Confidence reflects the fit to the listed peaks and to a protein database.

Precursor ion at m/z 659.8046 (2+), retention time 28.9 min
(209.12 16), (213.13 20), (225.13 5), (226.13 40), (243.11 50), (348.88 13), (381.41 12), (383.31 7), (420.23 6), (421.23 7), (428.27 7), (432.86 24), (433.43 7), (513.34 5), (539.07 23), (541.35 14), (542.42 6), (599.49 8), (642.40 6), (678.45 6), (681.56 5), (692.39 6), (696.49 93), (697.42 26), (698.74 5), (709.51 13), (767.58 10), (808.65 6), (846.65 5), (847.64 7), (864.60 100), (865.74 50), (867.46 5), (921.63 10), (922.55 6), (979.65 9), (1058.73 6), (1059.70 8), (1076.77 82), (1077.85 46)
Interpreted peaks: 225.13 = b2-H2O | 243.11 = b2 | 348.88 = y6 2+ | 383.31 = y3 | 432.86 = y8 2+ | 539.07 = y10 2+ | 599.49 = y5 | 678.45 = y6-H2O | 696.49 = y6 | 697.42 = y6 13C | 767.58 = y7 | 846.65 = y8-H2O | 847.64 = y8-NH3 | 864.60 = y8 | 865.74 = y8 13C | 979.65 = y9 | 1058.73 = y10-H2O | 1059.70 = y10-NH3 | 1076.77 = y10 | 1077.85 = y10 13C
Proposed sequence: NQPDPAPSENLH
Est. probability: 99%
Mods: none
Theoretical neutral mass: 1317.5949 Da
Precursor mass error: -0.2 ppm
Cleavages seen: 7 of 11
Protein match: (thale cress) hypothetical protein (AXX17_At1g17890, A0A178W6J0)
Position in protein: 137-148
Observed mass: 1317.595 Da
Cleavage: one end was not made by the enzyme

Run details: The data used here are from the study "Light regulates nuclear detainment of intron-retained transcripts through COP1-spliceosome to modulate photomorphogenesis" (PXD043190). The origin of the sample is Arabidopsis thaliana. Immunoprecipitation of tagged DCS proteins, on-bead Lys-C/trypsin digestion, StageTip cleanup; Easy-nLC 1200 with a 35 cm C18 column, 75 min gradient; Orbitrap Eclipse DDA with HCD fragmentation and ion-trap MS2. Sample details: genotype: DCS4 overexpression (Flag tag); treatment: immunoprecipitation bait DCS4 (Flag tag). Enzymatic digestion was performed using trypsin. Fragmentation by HCD. Low-resolution MS/MS; allow 0.5 m/z on fragment masses.